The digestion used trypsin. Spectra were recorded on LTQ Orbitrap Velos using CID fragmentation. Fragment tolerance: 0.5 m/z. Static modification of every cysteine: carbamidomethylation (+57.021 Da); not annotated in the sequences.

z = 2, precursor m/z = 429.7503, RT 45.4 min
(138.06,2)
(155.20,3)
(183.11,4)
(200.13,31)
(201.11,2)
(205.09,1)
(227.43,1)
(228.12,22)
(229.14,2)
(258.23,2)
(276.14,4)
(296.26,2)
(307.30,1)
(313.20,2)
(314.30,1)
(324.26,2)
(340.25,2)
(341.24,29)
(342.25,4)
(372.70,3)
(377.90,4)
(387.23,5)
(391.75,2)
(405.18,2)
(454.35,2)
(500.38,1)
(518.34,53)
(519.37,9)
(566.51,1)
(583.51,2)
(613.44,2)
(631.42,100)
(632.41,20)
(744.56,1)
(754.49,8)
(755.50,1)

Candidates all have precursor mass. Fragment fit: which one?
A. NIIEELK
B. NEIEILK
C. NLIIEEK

C
b and y ions matched: 6 for A, 2 for B and 10 for C.

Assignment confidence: high
Peak identities: y5 631.42; y4 518.34; a2 200.13; b3 341.24; b2 228.12; y5 M+1 632.41; y4 M+1 519.37; y3-H2O 387.23; y2 276.14; y6++ 372.70; y5-H2O 613.44; y3 405.18; b4 454.35